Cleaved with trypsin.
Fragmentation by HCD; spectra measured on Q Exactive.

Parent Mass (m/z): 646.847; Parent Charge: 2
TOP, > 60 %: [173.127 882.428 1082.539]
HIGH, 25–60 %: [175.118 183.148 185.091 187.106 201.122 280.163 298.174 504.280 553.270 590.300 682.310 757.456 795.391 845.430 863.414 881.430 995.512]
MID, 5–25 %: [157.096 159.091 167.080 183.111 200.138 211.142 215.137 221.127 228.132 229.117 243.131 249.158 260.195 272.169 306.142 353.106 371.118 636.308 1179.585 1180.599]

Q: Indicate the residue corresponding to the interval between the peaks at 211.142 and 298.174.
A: The residue mass of serine (S) is 87.032, which matches the gap of 87.032.

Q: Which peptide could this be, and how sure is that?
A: IPSLSIESSFGR
Posterior probability: 99%

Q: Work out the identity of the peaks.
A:
- 175.118: y1
- 553.270: y5
- 682.310: y6
- 795.391: y7
- 882.428: y8
- 995.512: y9
- 1082.539: y10
- 1179.585: y11
- 590.300: y11++
- 211.142: b2
- 298.174: b3
- 280.163: b3-H2O
- 183.148: a2
- 157.096: internal PS-CO
- 167.080: internal PS-H2O
- 173.127: internal SL-CO
- 183.111: internal SL-H2O
- 185.091: internal PS
- 201.122: internal SL
- 215.137: internal IE-CO
- 243.131: internal IE

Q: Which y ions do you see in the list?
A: y1, y5, y6, y7, y8, y9, y10 and y11.